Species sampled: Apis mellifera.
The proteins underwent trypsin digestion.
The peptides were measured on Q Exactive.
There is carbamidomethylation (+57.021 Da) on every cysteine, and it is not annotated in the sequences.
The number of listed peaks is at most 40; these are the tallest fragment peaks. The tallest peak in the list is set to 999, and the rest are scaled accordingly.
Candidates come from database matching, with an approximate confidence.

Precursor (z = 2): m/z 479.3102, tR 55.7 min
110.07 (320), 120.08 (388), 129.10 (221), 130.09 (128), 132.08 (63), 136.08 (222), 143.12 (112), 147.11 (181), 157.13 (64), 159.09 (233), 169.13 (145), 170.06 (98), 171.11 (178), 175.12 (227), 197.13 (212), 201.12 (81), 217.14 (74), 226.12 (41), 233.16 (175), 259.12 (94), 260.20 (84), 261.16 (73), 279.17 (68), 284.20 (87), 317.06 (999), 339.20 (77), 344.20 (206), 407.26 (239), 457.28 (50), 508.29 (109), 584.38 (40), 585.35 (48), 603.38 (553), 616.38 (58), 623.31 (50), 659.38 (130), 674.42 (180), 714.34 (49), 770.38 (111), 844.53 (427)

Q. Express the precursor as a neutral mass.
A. First m/z − 1.00728, then × 2: 956.606 Da.

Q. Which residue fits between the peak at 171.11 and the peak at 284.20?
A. Peak-to-peak difference 113.09; matches leucine or isoleucine (L/I), residue mass 113.08.

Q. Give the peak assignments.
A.
y1 +K 147.11
y2 +L 260.20
y3 +F 407.26
y5 +PV 603.38
y6 +A 674.42
y8 +GL 844.53
b2 +IG 171.11
b3 +L 284.20
y1-H2O 129.10
y1-NH3 130.09
a2 143.12
int(GLAP) 339.20
int(PVF) 344.20
int(PVFL) 457.28
imm(F) 120.08

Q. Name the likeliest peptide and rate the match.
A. IGLAPVFLK
Estimated probability: 99%
Also possible: none in contention

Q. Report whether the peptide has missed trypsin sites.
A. Missed cleavages: none.

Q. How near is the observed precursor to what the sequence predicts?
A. The theoretical m/z is 479.3102, which gives an error of 0.0 ppm.

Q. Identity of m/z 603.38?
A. The peak at m/z 603.38 comes from y5, that is, the last 5 residues (PVFLK), charge 1+.